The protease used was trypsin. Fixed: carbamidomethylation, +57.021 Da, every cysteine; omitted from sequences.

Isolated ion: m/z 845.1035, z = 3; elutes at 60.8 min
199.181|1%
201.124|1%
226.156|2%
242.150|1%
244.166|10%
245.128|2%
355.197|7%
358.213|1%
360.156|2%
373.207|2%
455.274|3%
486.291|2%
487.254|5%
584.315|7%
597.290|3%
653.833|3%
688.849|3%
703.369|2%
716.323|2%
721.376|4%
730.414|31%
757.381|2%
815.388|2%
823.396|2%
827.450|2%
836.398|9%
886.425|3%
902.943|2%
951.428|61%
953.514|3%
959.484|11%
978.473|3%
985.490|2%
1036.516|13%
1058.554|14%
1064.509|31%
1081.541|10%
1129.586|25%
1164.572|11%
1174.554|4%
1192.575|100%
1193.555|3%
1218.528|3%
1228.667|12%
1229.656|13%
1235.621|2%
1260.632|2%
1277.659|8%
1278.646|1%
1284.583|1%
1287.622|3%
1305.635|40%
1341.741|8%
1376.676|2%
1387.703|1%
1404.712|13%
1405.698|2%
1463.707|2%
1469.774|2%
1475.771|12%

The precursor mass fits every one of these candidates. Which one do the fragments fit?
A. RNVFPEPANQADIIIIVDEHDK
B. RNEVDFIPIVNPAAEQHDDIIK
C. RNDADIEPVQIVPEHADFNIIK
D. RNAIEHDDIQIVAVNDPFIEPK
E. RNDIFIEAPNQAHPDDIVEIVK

D, i.e. RNAIEHDDIQIVAVNDPFIEPK. The b and y ion matches total 0 for A, 0 for B, 1 for C, 20 for D and 1 for E.

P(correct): 0.99
Matched peaks: 226.156 y2-H2O, 242.150 int IQ, 244.166 y2, 245.128 int PF, 355.197 y3-H2O, 358.213 int PFI, 360.156 int DPF, 373.207 y3, 455.274 b4, 486.291 y4, 487.254 int PFIE, 584.315 b5, 703.369 b6-H2O, 721.376 b6, 730.414 y6, 836.398 b7, 951.428 b8, 959.484 y8, 1036.516 a9, 1058.554 y9, 1064.509 b9, 1129.586 y10, 1164.572 a10, 1174.554 b10-H2O, 1192.575 b10, 1228.667 y11, 1277.659 a11, 1287.622 b11-H2O, 1305.635 b11, 1341.741 y12, 1387.703 b12-NH3, 1404.712 b12, 1469.774 y13, 1475.771 b13